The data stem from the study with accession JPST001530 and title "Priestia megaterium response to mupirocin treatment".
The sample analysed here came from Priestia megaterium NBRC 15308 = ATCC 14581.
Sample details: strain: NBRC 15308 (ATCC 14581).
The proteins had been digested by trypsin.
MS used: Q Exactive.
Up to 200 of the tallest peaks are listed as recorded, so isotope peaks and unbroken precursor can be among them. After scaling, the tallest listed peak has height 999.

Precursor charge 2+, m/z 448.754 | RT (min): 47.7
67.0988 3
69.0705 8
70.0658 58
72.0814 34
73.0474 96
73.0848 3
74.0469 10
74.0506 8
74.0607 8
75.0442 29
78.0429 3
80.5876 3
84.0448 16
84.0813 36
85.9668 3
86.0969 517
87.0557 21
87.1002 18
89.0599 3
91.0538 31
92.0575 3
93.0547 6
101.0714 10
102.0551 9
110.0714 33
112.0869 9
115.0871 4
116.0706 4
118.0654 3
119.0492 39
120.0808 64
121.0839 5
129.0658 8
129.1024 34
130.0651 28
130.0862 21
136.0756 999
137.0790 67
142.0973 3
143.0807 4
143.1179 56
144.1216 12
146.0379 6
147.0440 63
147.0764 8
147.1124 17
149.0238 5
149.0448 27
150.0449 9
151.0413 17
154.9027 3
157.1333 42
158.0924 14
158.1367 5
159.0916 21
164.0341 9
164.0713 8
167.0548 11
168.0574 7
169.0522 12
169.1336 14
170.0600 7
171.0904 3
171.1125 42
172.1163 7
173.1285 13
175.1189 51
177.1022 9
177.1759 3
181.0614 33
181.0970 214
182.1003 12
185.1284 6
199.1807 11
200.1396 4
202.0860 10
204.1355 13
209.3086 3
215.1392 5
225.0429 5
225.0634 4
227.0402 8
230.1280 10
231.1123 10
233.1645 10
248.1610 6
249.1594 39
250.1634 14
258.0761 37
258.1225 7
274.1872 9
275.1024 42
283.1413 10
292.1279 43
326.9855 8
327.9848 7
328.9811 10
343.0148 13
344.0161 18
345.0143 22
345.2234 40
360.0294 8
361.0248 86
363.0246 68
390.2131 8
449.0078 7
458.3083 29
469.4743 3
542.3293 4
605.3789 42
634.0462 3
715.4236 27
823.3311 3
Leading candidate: YQFIAVR
P(correct): 0.95
Modified residues: none
Molecular formula: C43H65N11O10
Theoretical neutral mass: 895.4916 Da
Explained intensity: 59%
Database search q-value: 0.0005
Organism: Priestia megaterium
Stretches of unproven order: Y1-Q2
Fragment matches: Imm-Y = 136.0756, Imm-L/I = 86.0969, Imm-Y 13C = 137.0790, Imm-F = 120.0808, int. AV-28 = 143.1179, y1 = 175.1189, b2 = 292.1279, b2-17 = 275.1024, y5 = 605.3789, int. IA-28 = 157.1333, int. AV = 171.1125, y3 = 345.2234, Imm-V = 72.0814, y4 = 458.3083, Imm-L/I 13C = 87.1002, Imm-Q-17 = 84.0448, y1-17 = 158.0924, int. AV-28 13C = 144.1216, Imm-Q = 101.0714, Imm-R-17 = 112.0869, y2 = 274.1872, int. AV 13C = 172.1163, int. IA = 185.1284, int. IA-28 13C = 158.1367, Imm-F 13C = 121.0839, Imm-V 13C = 73.0848